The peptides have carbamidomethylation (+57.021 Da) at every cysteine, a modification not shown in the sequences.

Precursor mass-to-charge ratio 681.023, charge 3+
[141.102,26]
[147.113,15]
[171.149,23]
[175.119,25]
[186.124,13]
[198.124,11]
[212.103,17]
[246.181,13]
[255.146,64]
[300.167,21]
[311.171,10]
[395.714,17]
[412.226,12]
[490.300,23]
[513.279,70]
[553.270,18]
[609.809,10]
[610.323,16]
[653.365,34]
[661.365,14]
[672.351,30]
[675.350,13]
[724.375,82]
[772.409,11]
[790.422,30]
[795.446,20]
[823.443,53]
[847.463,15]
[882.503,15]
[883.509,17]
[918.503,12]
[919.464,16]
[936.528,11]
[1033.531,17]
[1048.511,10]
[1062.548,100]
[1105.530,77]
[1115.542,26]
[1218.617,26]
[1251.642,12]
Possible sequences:
1. RQIDPNVIGEEHYTITR, probability 99%
Molecular formula: C88H141N27O29
Monoisotopic mass: 2040.0389 Da
Matched intensity: 60%
Observed mass: 2040.047 Da
Residues whose order the peaks leave open: R1-D4, P5-N6, T14-T16
Ions assigned:
m/z 175.119: y1
m/z 490.300: y4
m/z 653.365: y5
m/z 790.422: y6
m/z 395.714: y6(2+)
m/z 919.464: y7
m/z 1048.511: y8
m/z 1105.530: y9
m/z 553.270: y9(2+)
m/z 1218.617: y10
m/z 609.809: y10(2+)
m/z 513.279: b4
m/z 724.375: b6
m/z 823.443: b7
m/z 412.226: b7(2+)
m/z 936.528: b8
m/z 1251.642: b11
m/z 186.124: y3-H2O(2+)
m/z 772.409: y6-H2O
m/z 795.446: a7
m/z 675.350: precursor-NH3(3+)
m/z 212.103: int(PN)
m/z 311.171: int(PNV)
m/z 610.323: int(PNVIGE)

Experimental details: The biological source of the sample is Burkholderia sp. H5.7(2011). Sample conditions: strain: SRS-46; genome: SAMN08567954; material: cells; treatment: untreated (no uranium); dose: 0 µM uranium; time: 1 day; medium: 4 M medium with 0.04% yeast extract. The digest was prepared with trypsin. Spectra were acquired on Q Exactive.